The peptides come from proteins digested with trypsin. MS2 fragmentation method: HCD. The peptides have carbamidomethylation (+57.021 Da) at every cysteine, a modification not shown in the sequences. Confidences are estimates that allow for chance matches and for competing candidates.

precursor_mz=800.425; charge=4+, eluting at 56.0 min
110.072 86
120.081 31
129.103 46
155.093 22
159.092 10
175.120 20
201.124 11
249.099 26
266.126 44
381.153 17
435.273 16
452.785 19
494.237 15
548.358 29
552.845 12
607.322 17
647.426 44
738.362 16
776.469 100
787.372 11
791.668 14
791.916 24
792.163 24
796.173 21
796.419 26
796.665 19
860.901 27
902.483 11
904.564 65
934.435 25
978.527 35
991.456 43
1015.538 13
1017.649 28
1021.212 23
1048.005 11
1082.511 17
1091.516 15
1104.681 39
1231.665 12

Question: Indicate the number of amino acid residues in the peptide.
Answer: 25 residues in total.

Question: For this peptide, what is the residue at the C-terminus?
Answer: Arginine (R).

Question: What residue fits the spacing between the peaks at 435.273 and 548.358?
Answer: Peak-to-peak difference 113.085; matches leucine or isoleucine (L/I), residue mass 113.084.

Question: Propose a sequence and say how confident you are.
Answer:
1) HQDILMWNYRDTFFNLSLKEVLFLR: very likely

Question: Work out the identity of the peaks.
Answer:
y1: 175.120
y3: 435.273
y4: 548.358
y5: 647.426
y6: 776.469
y7: 904.564
y7++: 452.785
y8: 1017.649
y9: 1104.681
y9++: 552.845
y21+++: 902.483
y23+++: 978.527
y24+++: 1021.212
b2: 266.126
b3: 381.153
b4: 494.237
b5: 607.322
b6: 738.362
b12++: 787.372
b13++: 860.901
b14++: 934.435
b15++: 991.456
b16++: 1048.005
b17++: 1091.516
b2-NH3: 249.099
b17-H2O++: 1082.511
precursor-NH3++++: 796.173
int. LS: 201.124
imm(H): 110.072
imm(F): 120.081
imm(W): 159.092
precursor-NH3++++ iso1: 796.419
precursor-NH3++++ iso2: 796.665